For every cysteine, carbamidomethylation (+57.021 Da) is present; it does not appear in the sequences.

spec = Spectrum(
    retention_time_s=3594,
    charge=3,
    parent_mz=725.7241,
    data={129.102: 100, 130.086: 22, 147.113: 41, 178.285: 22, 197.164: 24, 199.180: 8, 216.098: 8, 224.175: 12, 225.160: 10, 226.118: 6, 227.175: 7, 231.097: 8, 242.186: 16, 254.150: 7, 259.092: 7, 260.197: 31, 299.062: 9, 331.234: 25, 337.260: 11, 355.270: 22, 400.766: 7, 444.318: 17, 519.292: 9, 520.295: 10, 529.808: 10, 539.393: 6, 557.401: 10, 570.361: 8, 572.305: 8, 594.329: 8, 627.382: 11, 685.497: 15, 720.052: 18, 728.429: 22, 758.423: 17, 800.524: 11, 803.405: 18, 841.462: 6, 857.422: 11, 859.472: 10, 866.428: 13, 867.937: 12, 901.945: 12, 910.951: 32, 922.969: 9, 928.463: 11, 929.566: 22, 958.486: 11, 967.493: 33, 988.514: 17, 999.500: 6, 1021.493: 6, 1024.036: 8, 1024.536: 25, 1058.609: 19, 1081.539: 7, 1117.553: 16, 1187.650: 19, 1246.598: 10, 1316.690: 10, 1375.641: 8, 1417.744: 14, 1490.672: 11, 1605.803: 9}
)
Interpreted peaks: 147.113 -> y1 | 260.197 -> y2 | 331.234 -> y3 | 444.318 -> y4 | 557.401 -> y5 | 685.497 -> y6 | 800.524 -> y7 | 400.766 -> y7++ | 929.566 -> y8 | 1058.609 -> y9 | 529.808 -> y9++ | 1187.650 -> y10 | 594.329 -> y10++ | 1316.690 -> y11 | 1417.744 -> y12 | 1605.803 -> y14 | 803.405 -> y14++ | 910.951 -> y16++ | 967.493 -> y17++ | 1024.036 -> y18++ | 242.186 -> b2 | 355.270 -> b3 | 570.361 -> b5 | 627.382 -> b6 | 758.423 -> b7 | 859.472 -> b8 | 988.514 -> b9 | 1117.553 -> b10 | 1246.598 -> b11 | 1375.641 -> b12 | 1490.672 -> b13 | 866.428 -> b15++ | 922.969 -> b16++ | 958.486 -> b17++ | 129.102 -> y1-H2O | 130.086 -> y1-NH3 | 901.945 -> y16-H2O++ | 224.175 -> b2-H2O | 225.160 -> b2-NH3 | 337.260 -> b3-H2O | 841.462 -> b8-H2O | 857.422 -> b15-H2O++ | 720.052 -> precursor-NH3+++ | 199.180 -> int LL-CO | 216.098 -> int SQ | 227.175 -> int LL | 231.097 -> int TE | 259.092 -> int EE
Match: KLLSQGMTEEEEDKLLALK [almost certain, 99%]
Modified residues: none; Chemical formula: C94H163N23O33S; Precursor mass error: +0.0 ppm; Share of listed intensity explained: 80%; Protein's organism: Homo sapiens; Residues whose order the peaks leave open: S4-Q5

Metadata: Source organism: Homo sapiens. Recorded for this sample: material: SDS-PAGE gel band of crosslinked product (~126 kDa); treatment: crosslinking with Rab5a(Q79L)-GTP carrying BrCO6K at position 84; crosslinking partner: VPS34 complex II. Digestion enzyme: trypsin. Instrument of acquisition: Orbitrap Fusion Lumos.